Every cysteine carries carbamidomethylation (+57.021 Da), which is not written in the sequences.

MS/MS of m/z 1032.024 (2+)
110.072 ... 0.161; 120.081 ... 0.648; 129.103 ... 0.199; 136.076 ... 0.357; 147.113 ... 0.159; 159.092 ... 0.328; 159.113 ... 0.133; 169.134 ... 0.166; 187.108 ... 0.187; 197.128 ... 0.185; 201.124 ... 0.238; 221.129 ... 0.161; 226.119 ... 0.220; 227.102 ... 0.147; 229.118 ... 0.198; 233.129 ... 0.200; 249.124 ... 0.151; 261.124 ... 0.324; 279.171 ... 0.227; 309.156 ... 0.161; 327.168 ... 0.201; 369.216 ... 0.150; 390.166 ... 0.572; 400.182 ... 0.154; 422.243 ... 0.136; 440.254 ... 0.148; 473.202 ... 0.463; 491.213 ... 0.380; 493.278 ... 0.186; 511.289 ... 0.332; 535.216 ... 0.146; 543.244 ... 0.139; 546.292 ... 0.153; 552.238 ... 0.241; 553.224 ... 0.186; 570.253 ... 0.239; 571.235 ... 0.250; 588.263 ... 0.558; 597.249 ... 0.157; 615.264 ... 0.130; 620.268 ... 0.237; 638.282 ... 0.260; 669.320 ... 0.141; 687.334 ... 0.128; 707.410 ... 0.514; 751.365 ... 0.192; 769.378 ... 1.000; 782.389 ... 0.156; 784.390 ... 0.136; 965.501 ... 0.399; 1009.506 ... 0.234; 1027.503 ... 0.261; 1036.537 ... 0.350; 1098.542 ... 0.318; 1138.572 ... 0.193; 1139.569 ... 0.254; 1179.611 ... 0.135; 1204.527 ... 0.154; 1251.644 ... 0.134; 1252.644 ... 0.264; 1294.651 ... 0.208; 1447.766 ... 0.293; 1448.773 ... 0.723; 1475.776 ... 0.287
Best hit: STEGNVPQTLAPVPYETFI [highly likely]
Elemental formula: C94H143N21O31
Monoisotopic mass: 2062.0259 Da
Bonds covered: 5 of 18
Termini: one end was not made by the enzyme
Order not fixed by the main ion series: S1-V6, P7-L10, P12-V13, P14-T17, F18-I19
Matched peaks:
* 120.081 = imm(F)
* 136.076 = imm(Y)
* 279.171 = y2
* 309.156 = int(PQT-H2O)
* 327.168 = int(PQT)
* 390.166 = int(PYE)
* 400.182 = int(EGNV)
* 440.254 = int(PQTL)
* 491.213 = int(PYET)
* 511.289 = int(PQTLA)
* 570.253 = b6-H2O
* 571.235 = b6-NH3
* 588.263 = b6
* 638.282 = int(PYETF)
* 687.334 = int(PVPYET)
* 751.365 = y6-H2O
* 769.378 = y6
* 965.501 = y8
* 1009.506 = b10-H2O
* 1027.503 = b10
* 1036.537 = y9
* 1098.542 = b11
* 1294.651 = b13
* 1475.776 = y13

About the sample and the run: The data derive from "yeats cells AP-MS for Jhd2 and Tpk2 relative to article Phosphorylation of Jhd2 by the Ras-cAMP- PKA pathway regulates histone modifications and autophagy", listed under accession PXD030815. The specimen is from Saccharomyces cerevisiae. Recorded for this sample: material: affinity-purified protein complexes from cell lysate; medium: YPD rich medium; time: grown to OD600 1.0; extract: anti-FLAG or IgG bead affinity purification, on-bead trypsin digest. Digestion: trypsin. Measured on Q Exactive HF (HCD).